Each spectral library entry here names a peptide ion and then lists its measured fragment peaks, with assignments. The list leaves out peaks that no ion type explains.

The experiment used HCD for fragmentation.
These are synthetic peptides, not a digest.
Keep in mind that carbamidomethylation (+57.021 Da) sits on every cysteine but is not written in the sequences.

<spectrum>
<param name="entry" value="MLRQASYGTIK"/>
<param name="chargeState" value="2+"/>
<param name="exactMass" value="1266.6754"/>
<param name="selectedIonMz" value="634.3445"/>
<m_z>104.052 129.102 130.086 136.075 147.113 217.136 245.132 260.197 361.245 384.209 401.234 418.265 454.226 495.740 504.750 568.820 581.326 600.328 625.339 669.352 687.361 739.404 822.425 850.422 867.455 907.446 980.502 990.484 1006.526 1008.492 1093.587 1121.580</m_z>
<height>62 496 437 169 872 142 61 386 84 47 101 117 54 198 80 53 57 97 713 62 223 50 121 261 57 315 350 468 78 1000 536 406</height>
<annotation>"M immonium" "y1-H2O" "y1-NH3" "Y immonium" "y1" "a2" "b2" "y2" "y3" "b3-NH3" "b3" "y4" "b8++" "b9-H2O++" "b9++" "y10++" "y5" "b5" "precursor-H2O++" "b6-H2O" "b6" "y7" "a7" "b7" "y8" "b8" "a9" "b9-H2O" "y9-NH3" "b9" "a10" "b10"</annotation>
</spectrum>
Estimated confidence: secure